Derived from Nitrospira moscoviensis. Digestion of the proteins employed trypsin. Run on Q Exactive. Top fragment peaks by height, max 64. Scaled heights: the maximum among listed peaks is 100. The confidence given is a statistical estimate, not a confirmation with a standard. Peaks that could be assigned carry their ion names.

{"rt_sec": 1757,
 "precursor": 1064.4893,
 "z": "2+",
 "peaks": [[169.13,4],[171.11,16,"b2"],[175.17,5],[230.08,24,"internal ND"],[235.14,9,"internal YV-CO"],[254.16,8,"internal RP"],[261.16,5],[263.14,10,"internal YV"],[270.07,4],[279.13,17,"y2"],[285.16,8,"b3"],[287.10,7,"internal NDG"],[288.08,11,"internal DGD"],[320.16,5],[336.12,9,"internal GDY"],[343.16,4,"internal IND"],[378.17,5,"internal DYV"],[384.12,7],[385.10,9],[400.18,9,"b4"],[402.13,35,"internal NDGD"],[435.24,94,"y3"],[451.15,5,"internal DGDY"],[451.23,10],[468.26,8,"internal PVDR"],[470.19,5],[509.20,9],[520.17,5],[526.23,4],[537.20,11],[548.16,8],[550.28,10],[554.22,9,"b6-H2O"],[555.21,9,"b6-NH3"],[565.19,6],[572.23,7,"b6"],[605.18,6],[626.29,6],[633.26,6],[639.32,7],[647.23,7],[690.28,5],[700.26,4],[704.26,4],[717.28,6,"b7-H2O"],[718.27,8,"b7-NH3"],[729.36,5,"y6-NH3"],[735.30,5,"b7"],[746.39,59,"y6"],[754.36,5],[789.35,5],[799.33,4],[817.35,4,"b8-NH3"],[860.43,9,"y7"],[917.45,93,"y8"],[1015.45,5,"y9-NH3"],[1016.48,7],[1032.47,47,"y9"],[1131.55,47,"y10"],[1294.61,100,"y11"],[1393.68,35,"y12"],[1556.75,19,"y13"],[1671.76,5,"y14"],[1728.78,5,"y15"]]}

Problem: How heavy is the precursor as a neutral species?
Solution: Taking the proton mass 1.00728 off the m/z and then multiplying by 2 gives 2126.964 Da.

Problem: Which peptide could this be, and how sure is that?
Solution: GINDGDYVYVDGNPVDRPY
How sure: confident, 99%

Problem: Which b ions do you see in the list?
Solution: b2, b3, b4, b6 and b7.